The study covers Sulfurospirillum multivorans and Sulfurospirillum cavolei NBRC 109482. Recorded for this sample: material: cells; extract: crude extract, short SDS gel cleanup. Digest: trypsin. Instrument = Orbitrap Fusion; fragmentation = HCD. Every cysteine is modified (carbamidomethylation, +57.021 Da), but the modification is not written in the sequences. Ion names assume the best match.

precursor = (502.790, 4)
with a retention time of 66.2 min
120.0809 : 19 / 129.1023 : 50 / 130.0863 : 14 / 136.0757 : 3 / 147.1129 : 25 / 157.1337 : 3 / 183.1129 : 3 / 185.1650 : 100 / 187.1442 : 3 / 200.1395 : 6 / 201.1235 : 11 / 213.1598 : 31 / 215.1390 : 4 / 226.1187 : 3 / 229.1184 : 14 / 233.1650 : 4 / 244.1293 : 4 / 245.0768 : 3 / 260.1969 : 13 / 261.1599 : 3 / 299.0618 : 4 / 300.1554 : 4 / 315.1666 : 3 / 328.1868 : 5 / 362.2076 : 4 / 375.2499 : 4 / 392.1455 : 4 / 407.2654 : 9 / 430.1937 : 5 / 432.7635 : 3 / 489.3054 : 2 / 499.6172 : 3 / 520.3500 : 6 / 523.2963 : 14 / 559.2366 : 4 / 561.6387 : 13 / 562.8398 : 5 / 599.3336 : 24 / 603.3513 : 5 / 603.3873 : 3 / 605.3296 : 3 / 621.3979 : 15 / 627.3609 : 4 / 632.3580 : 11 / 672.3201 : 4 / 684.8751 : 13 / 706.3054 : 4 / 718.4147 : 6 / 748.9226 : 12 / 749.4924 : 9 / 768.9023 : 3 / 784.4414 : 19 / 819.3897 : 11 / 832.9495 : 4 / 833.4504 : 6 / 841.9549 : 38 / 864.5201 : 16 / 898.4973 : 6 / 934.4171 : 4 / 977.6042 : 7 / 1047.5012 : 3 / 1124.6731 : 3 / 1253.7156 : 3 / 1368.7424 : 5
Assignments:
147.1129: y1
260.1969: y2
407.2654: y3
520.3500: y4
621.3979: y5
749.4924: y6
375.2499: y6 2+
864.5201: y7
432.7635: y7 2+
977.6042: y8
489.3054: y8 2+
1124.6731: y9
562.8398: y9 2+
1253.7156: y10
627.3609: y10 2+
1368.7424: y11
684.8751: y11 2+
748.9226: y12 2+
499.6172: y12 3+
784.4414: y13 2+
523.2963: y13 3+
841.9549: y14 2+
561.6387: y14 3+
898.4973: y15 2+
599.3336: y15 3+
632.3580: y16 3+
213.1598: b2
129.1023: y1-H2O
130.0863: y1-NH3
603.3873: y5-H2O
832.9495: y14-H2O 2+
185.1650: a2
187.1442: int TL-CO
200.1395: int AK
201.1235: int ID-CO
215.1390: int TL
229.1184: int ID
233.1650: int FL-CO
244.1293: int KD
245.0768: int DE
261.1599: int FL
300.1554: int IDA
315.1666: int DAK
328.1868: int VID
362.2076: int TLF
392.1455: int DEF
430.1937: int DAKD
120.0809: imm. F
833.4504: y14-H2O 2+ M+1
Suggested sequence: IVIDAKDEFLDKTLFLK [confident]
Modifications: none | Elemental formula: C95H154N20O27 | Calculated monoisotopic mass: 2007.1292 Da | Explained intensity: 90% | Species: Sulfurospirillum multivorans | Measured neutral mass: 2007.131 Da